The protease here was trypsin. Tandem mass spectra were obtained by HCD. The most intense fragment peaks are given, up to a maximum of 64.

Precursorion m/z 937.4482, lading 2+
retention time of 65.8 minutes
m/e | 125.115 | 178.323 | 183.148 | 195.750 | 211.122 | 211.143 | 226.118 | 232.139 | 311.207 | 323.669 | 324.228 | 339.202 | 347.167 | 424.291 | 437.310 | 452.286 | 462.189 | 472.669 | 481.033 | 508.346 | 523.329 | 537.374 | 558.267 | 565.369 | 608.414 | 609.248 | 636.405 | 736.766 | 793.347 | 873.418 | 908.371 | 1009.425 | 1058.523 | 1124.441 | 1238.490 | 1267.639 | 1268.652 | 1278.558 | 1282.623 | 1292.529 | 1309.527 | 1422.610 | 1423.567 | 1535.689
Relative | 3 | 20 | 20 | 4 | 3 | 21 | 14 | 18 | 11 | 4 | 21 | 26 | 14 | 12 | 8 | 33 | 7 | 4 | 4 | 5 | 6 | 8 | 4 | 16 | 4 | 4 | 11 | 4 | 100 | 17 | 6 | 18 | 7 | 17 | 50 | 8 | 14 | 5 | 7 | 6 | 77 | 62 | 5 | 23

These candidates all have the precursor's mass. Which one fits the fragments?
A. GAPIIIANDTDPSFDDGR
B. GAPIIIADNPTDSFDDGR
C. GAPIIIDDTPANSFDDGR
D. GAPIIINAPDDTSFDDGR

A

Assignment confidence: very strong
Ion assignments:
232.139: y2
347.167: y3
462.189: y4
793.347: y7
908.371: y8
1009.425: y9
1124.441: y10
1238.490: y11
1309.527: y12
1422.610: y13
1535.689: y14
873.418: y16(2+)
226.118: b3
339.202: b4
452.286: b5
565.369: b6
636.405: b7
311.207: a4
424.291: a5
537.374: a6
608.414: a7
183.148: internal-PI-CO
211.143: internal-PI
324.228: internal-PII
437.310: internal-PIII
508.346: internal-PIIIA